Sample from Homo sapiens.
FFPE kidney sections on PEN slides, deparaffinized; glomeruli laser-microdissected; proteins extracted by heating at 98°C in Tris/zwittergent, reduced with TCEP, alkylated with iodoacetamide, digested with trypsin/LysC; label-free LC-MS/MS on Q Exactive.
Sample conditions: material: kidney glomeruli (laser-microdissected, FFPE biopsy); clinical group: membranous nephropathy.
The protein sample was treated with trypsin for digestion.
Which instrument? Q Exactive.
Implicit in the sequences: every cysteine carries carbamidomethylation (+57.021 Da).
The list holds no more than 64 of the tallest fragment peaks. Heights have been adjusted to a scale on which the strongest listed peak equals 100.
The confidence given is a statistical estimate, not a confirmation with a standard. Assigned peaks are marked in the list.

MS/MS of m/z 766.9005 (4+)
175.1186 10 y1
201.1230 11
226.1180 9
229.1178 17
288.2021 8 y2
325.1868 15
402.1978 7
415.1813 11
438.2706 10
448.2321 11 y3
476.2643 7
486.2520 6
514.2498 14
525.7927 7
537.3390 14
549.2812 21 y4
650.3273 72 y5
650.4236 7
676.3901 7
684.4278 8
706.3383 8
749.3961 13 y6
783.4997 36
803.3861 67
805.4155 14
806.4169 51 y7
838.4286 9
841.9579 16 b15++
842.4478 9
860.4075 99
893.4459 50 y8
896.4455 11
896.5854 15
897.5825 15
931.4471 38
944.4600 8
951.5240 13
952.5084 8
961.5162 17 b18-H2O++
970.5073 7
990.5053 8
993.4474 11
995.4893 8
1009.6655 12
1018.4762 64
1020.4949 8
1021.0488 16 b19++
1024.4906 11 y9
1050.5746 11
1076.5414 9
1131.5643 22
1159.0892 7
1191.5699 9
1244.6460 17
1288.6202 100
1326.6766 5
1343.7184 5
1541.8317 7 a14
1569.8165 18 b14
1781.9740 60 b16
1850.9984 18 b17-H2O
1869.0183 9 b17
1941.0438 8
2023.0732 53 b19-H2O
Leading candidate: TLK(me)LTTPTYGDLNHLVSATMSGVTTCLR
Reliability: 0.25
Also possible: TLKLTTPTYGD(me)LNHLVSATMSGVTTCLR (0.05)
The peaks do not settle the modification site.